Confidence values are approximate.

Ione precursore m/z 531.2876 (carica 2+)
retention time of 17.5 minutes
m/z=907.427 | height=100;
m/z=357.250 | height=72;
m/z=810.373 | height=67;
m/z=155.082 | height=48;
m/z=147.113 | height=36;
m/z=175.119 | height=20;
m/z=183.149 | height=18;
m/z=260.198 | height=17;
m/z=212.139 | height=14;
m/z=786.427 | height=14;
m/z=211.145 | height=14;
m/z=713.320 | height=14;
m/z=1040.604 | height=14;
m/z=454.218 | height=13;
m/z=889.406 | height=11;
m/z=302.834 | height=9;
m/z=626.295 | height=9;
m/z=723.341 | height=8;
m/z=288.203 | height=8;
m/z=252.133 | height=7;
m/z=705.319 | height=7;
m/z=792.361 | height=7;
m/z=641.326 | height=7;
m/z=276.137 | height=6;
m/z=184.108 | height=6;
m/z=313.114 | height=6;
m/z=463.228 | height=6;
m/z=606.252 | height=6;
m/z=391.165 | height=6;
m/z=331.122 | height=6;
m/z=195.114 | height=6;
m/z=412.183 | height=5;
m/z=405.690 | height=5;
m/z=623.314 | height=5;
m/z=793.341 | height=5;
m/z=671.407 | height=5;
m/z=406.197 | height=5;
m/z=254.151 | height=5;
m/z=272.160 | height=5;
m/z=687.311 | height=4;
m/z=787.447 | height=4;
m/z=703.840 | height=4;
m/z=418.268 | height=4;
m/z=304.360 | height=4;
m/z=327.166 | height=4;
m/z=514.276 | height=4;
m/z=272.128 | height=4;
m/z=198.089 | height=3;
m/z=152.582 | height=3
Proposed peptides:
1. M[+15.9949]KDNTVPLK (99%)
Mods: oxidation on M1 | Formula: C45H80N12O15S | Monoisotopic mass: 1060.5587 Da | Precursor mass error: +1.9 ppm | Share of listed intensity explained: 32% | Bonds covered: 6 of 8 | Protein's organism: Escherichia coli | Residues the ladder does not order: M1-K2, N4-T5
Peak identities: y1 at 147.113, b2-CH4SO at 212.139, y2 at 260.198, b2 at 276.137, internal DNT-H2O at 313.114, b3-CH4SO at 327.166, internal DNT at 331.122, y3 at 357.250, b3 at 391.165, b5 at 606.252, b6-CH4SO at 641.326, y6 at 671.407, b6-H2O at 687.311, b6 at 705.319, y7 at 786.427
Another precursor seems to contribute: GPPPSYGGSSR (2+, m/z 531.25): b2 at 155.082, y1 at 175.119, b3 at 252.133, y5 at 463.228, b8 at 713.320, y8 at 810.373, y9 at 907.427

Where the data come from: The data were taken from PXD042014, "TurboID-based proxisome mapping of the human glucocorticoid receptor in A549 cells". Taxon: Homo sapiens. Sample details: strain: A549; material: cells; extract: streptavidin pull-down of biotinylated proteins. Digestion protease: trypsin. The mass spectrometer used was Q Exactive HF, with HCD as the fragmentation method.